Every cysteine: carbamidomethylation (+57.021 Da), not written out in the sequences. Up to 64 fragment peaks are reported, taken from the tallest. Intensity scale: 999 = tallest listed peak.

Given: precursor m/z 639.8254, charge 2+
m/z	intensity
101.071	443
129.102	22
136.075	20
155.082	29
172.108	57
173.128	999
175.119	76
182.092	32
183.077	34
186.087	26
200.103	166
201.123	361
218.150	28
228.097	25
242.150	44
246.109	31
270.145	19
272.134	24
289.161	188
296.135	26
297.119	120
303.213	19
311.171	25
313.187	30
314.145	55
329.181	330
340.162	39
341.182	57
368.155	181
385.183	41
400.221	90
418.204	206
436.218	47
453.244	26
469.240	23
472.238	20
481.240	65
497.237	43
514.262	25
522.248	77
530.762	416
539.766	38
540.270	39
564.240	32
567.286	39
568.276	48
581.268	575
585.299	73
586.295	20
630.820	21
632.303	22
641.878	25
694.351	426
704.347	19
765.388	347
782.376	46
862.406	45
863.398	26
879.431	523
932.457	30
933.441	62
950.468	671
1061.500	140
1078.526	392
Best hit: SIQANALYENR
Chance of being right: 0.99
Mods: none
Formula: C54H87N17O19
Theoretical neutral mass: 1277.6364 Da
Cleavages seen: 9 of 10
Protein: Argininosuccinate synthase (argG, P77973)
Order taken from the database: S1-I2
Assignments:
| m/z | ion |
|---|---|
| 101.071 | imm. Q |
| 136.075 | imm. Y |
| 172.108 | QA-CO internal |
| 173.128 | a2 |
| 175.119 | y1 |
| 186.087 | AN internal |
| 200.103 | QA internal |
| 201.123 | b2 |
| 242.150 | IQ internal |
| 272.134 | y2-NH3 |
| 289.161 | y2 |
| 311.171 | b3-H2O |
| 313.187 | IQA internal |
| 314.145 | QAN internal |
| 329.181 | b3 |
| 385.183 | QANA internal |
| 400.221 | b4 |
| 418.204 | y3 |
| 497.237 | b5-NH3 |
| 514.262 | b5 |
| 530.762 | y9-H2O^2 |
| 539.766 | y9^2 |
| 540.270 | y9^2 isotope |
| 564.240 | y4-NH3 |
| 567.286 | b6-H2O |
| 568.276 | b6-NH3 |
| 581.268 | y4 |
| 585.299 | b6 |
| 630.820 | precursor-H2O^2 |
| 694.351 | y5 |
| 765.388 | y6 |
| 862.406 | y7-NH3 |
| 879.431 | y7 |
| 932.457 | y8-H2O |
| 933.441 | y8-NH3 |
| 950.468 | y8 |
| 1061.500 | y9-NH3 |
| 1078.526 | y9 |

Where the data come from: The biological source of the sample is Synechocystis sp. PCC 6803 substr. GT-S. Sample details: treatment: BS3 chemical cross-linking. Digest: trypsin. Run on Q Exactive HF.